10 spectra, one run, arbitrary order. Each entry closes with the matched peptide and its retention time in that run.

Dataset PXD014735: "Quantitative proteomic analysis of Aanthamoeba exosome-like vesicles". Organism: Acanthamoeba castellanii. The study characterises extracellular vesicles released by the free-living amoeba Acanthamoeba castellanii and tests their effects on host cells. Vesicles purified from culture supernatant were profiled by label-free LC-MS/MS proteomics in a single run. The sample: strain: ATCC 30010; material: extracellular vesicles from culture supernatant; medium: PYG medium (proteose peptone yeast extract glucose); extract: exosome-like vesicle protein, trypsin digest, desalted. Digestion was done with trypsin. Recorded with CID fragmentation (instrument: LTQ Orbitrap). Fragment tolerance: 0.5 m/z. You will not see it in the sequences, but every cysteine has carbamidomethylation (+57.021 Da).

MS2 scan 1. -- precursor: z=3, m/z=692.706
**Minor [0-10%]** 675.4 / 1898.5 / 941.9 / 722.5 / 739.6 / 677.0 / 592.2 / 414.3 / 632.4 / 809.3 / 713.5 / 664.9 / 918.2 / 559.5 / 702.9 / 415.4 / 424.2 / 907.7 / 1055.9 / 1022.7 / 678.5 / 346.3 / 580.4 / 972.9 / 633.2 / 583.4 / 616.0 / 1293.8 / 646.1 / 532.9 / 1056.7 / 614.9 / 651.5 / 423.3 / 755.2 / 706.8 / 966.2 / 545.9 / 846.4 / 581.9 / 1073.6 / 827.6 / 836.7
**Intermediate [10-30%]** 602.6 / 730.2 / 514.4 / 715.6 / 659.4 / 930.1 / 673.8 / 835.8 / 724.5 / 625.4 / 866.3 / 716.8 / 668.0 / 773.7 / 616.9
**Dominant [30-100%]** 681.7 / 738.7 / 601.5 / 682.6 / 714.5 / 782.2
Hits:
* SHQAAGVALWNNLISPAQAK: 99%
Fragment annotation: y3 at 346.3 | y5 at 514.4 | y6 at 601.5 | y7 at 714.5 | y8 at 827.6 | y8^2+ at 414.3 | y13^2+ at 713.5 | b7 at 651.5 | b8 at 722.5 | b12^2+ at 625.4 | b13^2+ at 681.7 | b14^2+ at 738.7 | b15^2+ at 782.2 | b17^2+ at 866.3 | b18^2+ at 930.1 | y6-H2O at 583.4 | b11-H2O^2+ at 559.5 | b15-NH3^2+ at 773.7 | y6 M+1 at 602.6 | y7 M+1 at 715.6
tR = 49.7 min

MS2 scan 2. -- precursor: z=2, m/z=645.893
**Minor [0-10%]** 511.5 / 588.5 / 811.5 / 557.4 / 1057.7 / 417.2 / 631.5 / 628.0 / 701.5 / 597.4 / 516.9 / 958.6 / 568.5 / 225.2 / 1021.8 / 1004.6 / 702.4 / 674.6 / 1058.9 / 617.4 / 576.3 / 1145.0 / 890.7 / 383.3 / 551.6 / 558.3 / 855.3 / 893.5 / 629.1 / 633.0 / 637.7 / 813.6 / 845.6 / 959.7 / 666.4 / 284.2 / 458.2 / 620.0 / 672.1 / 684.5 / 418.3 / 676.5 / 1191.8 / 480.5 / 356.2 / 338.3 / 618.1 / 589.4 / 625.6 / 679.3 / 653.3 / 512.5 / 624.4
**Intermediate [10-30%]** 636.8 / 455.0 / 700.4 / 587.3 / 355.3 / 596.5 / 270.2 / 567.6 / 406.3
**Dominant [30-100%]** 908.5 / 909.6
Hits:
* VGLLPHEVIVSK: 99%
Fragment annotation: y6 at 674.6 | y7 at 811.5 | y7^2+ at 406.3 | y8 at 908.5 | y8^2+ at 455.0 | y9 at 1021.8 | y9^2+ at 511.5 | y11 at 1191.8 | y11^2+ at 596.5 | b3 at 270.2 | b4 at 383.3 | b5 at 480.5 | b6 at 617.4 | b8 at 845.6 | b9 at 958.6 | b10 at 1057.7 | y9-NH3 at 1004.6 | a4 at 355.3 | precursor-H2O^2+ at 636.8 | y8 M+1 at 909.6 | b9 M+1 at 959.7 | b10 M+1 at 1058.9
tR = 39.8 min

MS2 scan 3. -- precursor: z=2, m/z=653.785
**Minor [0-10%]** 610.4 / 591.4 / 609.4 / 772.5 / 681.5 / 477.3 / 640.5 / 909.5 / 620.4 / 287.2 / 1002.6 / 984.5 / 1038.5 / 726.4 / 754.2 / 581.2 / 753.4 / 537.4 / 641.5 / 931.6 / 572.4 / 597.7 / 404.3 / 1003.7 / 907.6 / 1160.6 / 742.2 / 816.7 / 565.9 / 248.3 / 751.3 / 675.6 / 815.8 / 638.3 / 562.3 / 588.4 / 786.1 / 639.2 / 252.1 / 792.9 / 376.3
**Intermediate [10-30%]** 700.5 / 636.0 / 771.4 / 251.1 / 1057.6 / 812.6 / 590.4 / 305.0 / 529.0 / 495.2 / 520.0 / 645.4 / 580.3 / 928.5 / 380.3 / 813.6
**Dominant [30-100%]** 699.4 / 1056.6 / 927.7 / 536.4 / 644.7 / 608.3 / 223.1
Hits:
* SYEDLYCAGTK: 99%
Fragment annotation: y2 at 248.3 | y4 at 376.3 | y5 at 536.4 | y6 at 699.4 | y7 at 812.6 | y8 at 927.7 | y9 at 1056.6 | y9^2+ at 529.0 | y10^2+ at 610.4 | b2 at 251.1 | b3 at 380.3 | b4 at 495.2 | b5 at 608.3 | b6 at 771.4 | b7 at 931.6 | b8 at 1002.6 | b10 at 1160.6 | y3-H2O at 287.2 | y6-H2O at 681.5 | y8-H2O at 909.5 | y9-H2O at 1038.5 | y9-H2O^2+ at 520.0 | b4-H2O at 477.3 | b5-H2O at 590.4 | b6-H2O at 753.4 | b8-H2O at 984.5 | a2 at 223.1 | precursor-H2O^2+ at 644.7 | y5 M+1 at 537.4 | b5 M+1 at 609.4 | y6 M+1 at 700.5 | b6 M+1 at 772.5 | y7 M+1 at 813.6 | y8 M+1 at 928.5 | b8 M+1 at 1003.7 | y9 M+1 at 1057.6
tR = 32.2 min

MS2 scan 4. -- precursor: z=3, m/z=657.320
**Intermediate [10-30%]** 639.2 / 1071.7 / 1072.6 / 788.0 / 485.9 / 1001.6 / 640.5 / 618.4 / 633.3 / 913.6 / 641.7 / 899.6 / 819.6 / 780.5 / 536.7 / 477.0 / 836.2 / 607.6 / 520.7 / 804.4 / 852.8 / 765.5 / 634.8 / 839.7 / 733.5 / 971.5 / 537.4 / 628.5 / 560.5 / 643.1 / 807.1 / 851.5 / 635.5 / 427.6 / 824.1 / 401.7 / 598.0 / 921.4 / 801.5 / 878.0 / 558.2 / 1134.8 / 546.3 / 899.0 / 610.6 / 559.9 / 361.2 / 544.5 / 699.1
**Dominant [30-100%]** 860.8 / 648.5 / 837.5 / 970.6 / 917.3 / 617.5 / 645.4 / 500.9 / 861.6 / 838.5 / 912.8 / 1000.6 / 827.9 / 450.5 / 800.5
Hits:
* HIGTFEDVAYGYGYLHK: 99%
Fragment annotation: y4 at 560.5 | y5 at 617.5 | y6 at 780.5 | y7 at 837.5 | y8 at 1000.6 | y8^2+ at 500.9 | y9 at 1071.7 | y9^2+ at 536.7 | y15^2+ at 860.8 | y16^2+ at 917.3 | b7 at 800.5 | b8 at 899.6 | b8^2+ at 450.5 | b9 at 970.6 | b9^2+ at 485.9 | b16^2+ at 912.8 | y7-H2O at 819.6 | b9-H2O^2+ at 477.0 | y5 M+1 at 618.4 | b7 M+1 at 801.5 | y7 M+1 at 838.5 | b9 M+1 at 971.5 | y8 M+1 at 1001.6
tR = 46.1 min

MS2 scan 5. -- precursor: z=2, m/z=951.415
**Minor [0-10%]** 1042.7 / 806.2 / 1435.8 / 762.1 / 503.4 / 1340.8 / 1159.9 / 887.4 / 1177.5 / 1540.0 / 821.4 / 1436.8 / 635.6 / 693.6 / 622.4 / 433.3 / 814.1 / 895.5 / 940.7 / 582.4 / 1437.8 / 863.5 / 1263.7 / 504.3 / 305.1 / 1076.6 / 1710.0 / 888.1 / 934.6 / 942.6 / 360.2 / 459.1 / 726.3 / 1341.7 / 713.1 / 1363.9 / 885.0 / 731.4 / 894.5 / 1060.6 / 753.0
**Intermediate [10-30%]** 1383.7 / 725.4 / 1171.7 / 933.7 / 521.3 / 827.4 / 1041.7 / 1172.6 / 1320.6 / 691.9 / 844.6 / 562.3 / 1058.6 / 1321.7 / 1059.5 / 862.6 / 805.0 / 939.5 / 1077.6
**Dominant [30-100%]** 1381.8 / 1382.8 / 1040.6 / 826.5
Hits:
* DCSGTPLMTITYEEER: 99%
Fragment annotation: y3 at 433.3 | y4 at 562.3 | y5 at 725.4 | y6 at 826.5 | y7 at 939.5 | y8 at 1040.6 | y9 at 1171.7 | y11 at 1381.8 | y14^2+ at 814.1 | b5 at 521.3 | b7 at 731.4 | b8 at 862.6 | b10 at 1076.6 | b11 at 1177.5 | b12 at 1340.8 | y11-H2O at 1363.9 | y14-H2O^2+ at 805.0 | y15-H2O^2+ at 885.0 | b5-H2O at 503.4 | b8-H2O at 844.6 | b10-H2O at 1058.6 | precursor-H2O^2+ at 942.6 | y5 M+1 at 726.3 | y6 M+1 at 827.4 | b8 M+1 at 863.5 | y7 M+1 at 940.7 | y8 M+1 at 1041.7 | y9 M+1 at 1172.6 | b12 M+1 at 1341.7 | y11 M+1 at 1382.8
tR = 46.3 min

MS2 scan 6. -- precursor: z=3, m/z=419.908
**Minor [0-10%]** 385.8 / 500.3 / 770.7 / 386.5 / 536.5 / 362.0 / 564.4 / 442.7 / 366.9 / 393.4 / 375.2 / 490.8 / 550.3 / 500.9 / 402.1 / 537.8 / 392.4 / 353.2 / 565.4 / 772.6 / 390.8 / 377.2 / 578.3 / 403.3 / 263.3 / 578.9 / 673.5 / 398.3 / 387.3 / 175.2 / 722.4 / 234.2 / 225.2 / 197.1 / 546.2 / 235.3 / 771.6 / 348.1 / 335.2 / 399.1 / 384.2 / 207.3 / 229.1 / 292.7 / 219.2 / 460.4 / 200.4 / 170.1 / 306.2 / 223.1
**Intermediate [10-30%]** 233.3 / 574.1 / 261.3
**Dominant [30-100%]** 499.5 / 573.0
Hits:
* LFNLPHFLTR: 99%
Fragment annotation: y4 at 536.5 | y6 at 770.7 | y6^2+ at 385.8 | y8^2+ at 499.5 | y9^2+ at 573.0 | b2 at 261.3 | b3 at 375.2 | b6^2+ at 362.0 | a2 at 233.3 | y6 M+1 at 771.6
tR = 52.4 min

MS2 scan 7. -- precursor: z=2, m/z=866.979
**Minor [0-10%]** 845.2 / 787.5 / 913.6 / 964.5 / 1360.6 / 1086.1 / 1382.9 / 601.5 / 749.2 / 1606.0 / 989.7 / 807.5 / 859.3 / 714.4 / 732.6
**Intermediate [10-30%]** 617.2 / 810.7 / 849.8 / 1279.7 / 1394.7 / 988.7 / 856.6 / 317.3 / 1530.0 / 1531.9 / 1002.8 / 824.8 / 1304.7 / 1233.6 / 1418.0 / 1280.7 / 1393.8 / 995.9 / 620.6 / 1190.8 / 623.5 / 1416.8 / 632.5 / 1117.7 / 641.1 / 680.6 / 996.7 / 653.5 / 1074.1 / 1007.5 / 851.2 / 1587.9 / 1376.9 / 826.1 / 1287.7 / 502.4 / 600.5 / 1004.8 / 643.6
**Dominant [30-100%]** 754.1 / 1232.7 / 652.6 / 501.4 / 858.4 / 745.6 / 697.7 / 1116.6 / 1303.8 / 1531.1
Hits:
* LLLNYNKEEDALLGK: 99%
Fragment annotation: y3 at 317.3 | y5 at 501.4 | y7 at 745.6 | y9 at 1002.8 | y10 at 1116.6 | y11 at 1279.7 | y12 at 1393.8 | y12^2+ at 697.7 | y13^2+ at 754.1 | y14^2+ at 810.7 | b8 at 988.7 | b10 at 1232.7 | b11 at 1303.8 | b11^2+ at 652.6 | b12 at 1416.8 | b13 at 1530.0 | y8-H2O at 856.6 | b5-NH3 at 600.5 | b6-NH3 at 714.4 | b5 or b10^2+ at 617.2 | precursor-H2O^2+ at 858.4 | y5 M+1 at 502.4 | b8 M+1 at 989.7 | b10 M+1 at 1233.6 | y11 M+1 at 1280.7 | b11 M+1 at 1304.7
tR = 46.8 min

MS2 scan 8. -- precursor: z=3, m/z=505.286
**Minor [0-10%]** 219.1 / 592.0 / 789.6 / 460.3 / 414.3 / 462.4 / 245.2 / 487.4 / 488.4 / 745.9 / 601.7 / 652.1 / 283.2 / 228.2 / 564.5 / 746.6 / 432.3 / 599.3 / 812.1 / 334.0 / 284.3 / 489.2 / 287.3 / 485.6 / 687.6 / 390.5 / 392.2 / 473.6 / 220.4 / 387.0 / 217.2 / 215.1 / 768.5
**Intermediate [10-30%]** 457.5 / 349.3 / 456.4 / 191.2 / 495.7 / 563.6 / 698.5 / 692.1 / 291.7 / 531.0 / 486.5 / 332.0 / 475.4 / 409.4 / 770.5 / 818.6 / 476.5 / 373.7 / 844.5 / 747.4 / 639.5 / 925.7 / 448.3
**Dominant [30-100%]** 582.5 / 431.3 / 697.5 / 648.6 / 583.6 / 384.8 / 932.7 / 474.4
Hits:
* AFLGIPFADPPLGAK: 99%
Fragment annotation: y5 at 485.6 | y6 at 582.5 | y7 at 697.5 | y7^2+ at 349.3 | y8 at 768.5 | y8^2+ at 384.8 | y11^2+ at 563.6 | y12^2+ at 592.0 | y13^2+ at 648.6 | b2 at 219.1 | b6 at 599.3 | b7 at 746.6 | b8^2+ at 409.4 | b9 at 932.7 | a2 at 191.2 | y6 M+1 at 583.6 | y7 M+1 at 698.5
tR = 60.0 min

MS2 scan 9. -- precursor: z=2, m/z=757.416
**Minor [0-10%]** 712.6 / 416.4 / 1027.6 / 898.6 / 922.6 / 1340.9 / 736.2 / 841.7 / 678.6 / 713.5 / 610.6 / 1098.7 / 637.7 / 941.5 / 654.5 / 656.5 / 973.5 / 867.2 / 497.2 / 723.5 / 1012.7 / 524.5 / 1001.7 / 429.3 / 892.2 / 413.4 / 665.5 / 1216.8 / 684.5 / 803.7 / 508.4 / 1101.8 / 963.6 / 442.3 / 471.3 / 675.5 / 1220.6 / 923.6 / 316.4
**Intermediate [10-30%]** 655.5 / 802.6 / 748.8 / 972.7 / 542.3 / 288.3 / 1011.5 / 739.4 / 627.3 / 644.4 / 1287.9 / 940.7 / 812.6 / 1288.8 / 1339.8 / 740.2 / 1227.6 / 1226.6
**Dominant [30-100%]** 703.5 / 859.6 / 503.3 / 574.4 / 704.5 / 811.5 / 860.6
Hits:
* LLADELGVEASQIR: 99%
Fragment annotation: y2 at 288.3 | y3 at 416.4 | y4 at 503.3 | y5 at 574.4 | y6 at 703.5 | y7 at 802.6 | y8 at 859.6 | y9 at 972.7 | y10 at 1101.8 | y11 at 1216.8 | y12 at 1287.9 | y12^2+ at 644.4 | b4 at 413.4 | b5 at 542.3 | b6 at 655.5 | b7 at 712.6 | b8 at 811.5 | b9 at 940.7 | b10 at 1011.5 | b11 at 1098.7 | b12 at 1226.6 | b13 at 1339.8 | b5-H2O at 524.5 | b9-H2O at 922.6 | a6 at 627.3 | a7 at 684.5 | precursor-H2O^2+ at 748.8 | b6 M+1 at 656.5 | y6 M+1 at 704.5 | y7 M+1 at 803.7 | b8 M+1 at 812.6 | y8 M+1 at 860.6 | b9-H2O M+1 at 923.6 | b9 M+1 at 941.5 | b10 M+1 at 1012.7 | y12 M+1 at 1288.8 | b13 M+1 at 1340.9
tR = 47.3 min

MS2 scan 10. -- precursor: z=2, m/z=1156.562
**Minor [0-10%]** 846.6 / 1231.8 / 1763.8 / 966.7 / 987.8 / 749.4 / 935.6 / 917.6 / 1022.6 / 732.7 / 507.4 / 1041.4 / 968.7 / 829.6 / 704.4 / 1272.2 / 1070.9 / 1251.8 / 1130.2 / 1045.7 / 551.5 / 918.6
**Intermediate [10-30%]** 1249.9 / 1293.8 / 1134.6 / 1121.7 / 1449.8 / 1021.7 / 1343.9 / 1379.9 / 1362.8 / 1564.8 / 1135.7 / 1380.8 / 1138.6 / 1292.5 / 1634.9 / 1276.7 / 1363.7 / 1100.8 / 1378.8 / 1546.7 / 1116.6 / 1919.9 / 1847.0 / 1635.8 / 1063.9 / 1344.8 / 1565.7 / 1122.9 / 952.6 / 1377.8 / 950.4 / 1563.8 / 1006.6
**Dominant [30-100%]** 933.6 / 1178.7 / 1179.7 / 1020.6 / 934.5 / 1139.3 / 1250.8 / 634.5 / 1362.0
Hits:
* LTYATQADAQAGTSPSDGALAFR: 99%
Fragment annotation: y6 at 634.5 | y9 at 933.6 | y10 at 1020.6 | y11 at 1121.7 | y12 at 1178.7 | y14 at 1377.8 | y17 at 1634.9 | b9 at 935.6 | b11 at 1134.6 | b14 at 1379.9 | b20 at 1919.9 | y19-NH3 at 1847.0 | b8-H2O at 846.6 | b9-H2O at 917.6 | b10-H2O at 1045.7 | b11-H2O at 1116.6 | b14-NH3 at 1362.8 | b7 or y7 at 749.4 | y16 or b16 at 1563.8 | y9 M+1 at 934.5 | y10 M+1 at 1021.7 | y11 M+1 at 1122.9 | b11 M+1 at 1135.7 | y12 M+1 at 1179.7 | b14-NH3 M+1 at 1363.7 | b14 M+1 at 1380.8 | y17 M+1 at 1635.8
tR = 42.4 min